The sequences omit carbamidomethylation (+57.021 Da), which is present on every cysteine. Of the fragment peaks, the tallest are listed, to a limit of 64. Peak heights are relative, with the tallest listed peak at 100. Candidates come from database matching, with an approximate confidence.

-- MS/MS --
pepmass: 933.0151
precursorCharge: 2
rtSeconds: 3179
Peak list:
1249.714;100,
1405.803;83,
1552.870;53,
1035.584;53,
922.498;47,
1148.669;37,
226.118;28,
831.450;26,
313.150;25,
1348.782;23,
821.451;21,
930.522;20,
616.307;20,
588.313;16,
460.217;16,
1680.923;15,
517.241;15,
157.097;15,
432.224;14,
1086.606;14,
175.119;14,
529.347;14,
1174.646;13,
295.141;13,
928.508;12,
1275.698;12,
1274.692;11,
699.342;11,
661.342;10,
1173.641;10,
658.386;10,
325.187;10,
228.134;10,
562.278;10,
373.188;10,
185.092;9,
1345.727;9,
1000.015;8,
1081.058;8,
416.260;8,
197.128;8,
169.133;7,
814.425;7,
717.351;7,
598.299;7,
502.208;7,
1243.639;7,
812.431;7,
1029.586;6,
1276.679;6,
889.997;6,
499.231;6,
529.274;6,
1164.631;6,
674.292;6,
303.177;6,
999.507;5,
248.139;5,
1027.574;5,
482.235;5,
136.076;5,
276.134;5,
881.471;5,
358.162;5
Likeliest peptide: SPQFGVTLLTYELLQR - secure, 99%
PTMs: none; Formula: C86H137N21O25; Intensity explained: 72%; Source protein: Electrogenic aspartate/glutamate antiporter SLC25A13, mitochondrial (SLC25A13, Q9UJS0); Location: 590-605; Species: Homo sapiens; Residues whose order the peaks leave open: S1-P2
Assignments: y1 (175.119) | y2 (303.177) | y3 (416.260) | y4 (529.347) | y5 (658.386) | y6 (821.451) | y7 (922.498) | y8 (1035.584) | y9 (1148.669) | y10 (1249.714) | y11 (1348.782) | y12 (1405.803) | y13 (1552.870) | y14 (1680.923) | b2 (185.092) | b3 (313.150) | b4 (460.217) | b5 (517.241) | b6 (616.307) | b7 (717.351) | b3-H2O (295.141) | b5-H2O (499.231) | b6-H2O (598.299) | b7-H2O (699.342) | b8-H2O (812.431) | a2 (157.097) | a4 (432.224) | a6 (588.313) | int(PQ) (226.118) | int(QF-CO) (248.139) | int(QF) (276.134) | int(PQF) (373.188) | int(PQFGV) (529.274) | Imm-Y (136.076)

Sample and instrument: Sample species: Homo sapiens. Experimental condition: run type: fraction series; strain: Hep3B; material: cells; health: hepatocellular carcinoma; method: Q Exactive, data-dependent LC-MS/MS; fraction: fraction 18. Peptide fragmentation: HCD.